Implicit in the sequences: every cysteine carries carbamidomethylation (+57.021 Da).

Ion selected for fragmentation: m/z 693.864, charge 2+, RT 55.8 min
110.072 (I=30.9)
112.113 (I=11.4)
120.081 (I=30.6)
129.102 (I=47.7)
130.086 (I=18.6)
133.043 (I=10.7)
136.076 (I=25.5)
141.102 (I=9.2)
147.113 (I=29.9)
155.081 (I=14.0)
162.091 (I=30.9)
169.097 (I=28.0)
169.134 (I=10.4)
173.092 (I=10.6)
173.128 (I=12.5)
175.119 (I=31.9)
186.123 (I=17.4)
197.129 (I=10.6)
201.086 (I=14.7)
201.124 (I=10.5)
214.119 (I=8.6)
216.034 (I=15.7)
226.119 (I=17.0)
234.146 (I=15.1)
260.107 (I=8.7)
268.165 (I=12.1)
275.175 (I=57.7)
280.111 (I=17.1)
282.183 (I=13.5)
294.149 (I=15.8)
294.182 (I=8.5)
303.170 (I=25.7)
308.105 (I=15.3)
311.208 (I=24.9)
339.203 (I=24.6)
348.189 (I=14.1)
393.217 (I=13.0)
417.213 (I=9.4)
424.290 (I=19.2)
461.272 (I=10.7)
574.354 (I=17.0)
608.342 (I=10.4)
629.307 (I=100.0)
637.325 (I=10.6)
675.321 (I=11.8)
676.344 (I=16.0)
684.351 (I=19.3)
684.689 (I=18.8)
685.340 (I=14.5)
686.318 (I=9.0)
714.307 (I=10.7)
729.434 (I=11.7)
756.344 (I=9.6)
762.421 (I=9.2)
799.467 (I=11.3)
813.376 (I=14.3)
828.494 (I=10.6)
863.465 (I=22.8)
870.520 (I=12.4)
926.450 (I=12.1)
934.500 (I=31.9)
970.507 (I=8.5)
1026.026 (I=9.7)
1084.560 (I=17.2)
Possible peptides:
1. (+26)-IYNCHVLLNSK	80%
2. anything else	20%
Peak assignments: [(275.18, "a2"), (129.10, "y1-H2O"), (110.07, "imm H"), (147.11, "y1"), (303.17, "b2"), (136.08, "imm Y"), (130.09, "y1-NH3"), (1084.56, "y9"), (574.35, "y5"), (234.15, "y2"), (685.34, "p-NH3 2+"), (813.38, "b6"), (348.19, "y3"), (926.45, "b7"), (112.11, "a1"), (133.04, "imm C(cam)"), (461.27, "y4"), (714.31, "b5"), (417.21, "b3"), (970.51, "y8")]

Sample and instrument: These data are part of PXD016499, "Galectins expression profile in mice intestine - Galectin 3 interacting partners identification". Sample: Mus musculus. Conditions of this sample: strain: C57BL/6; material: jejunum enterocytes. enzyme=trypsin. Fragmentation was done with HCD.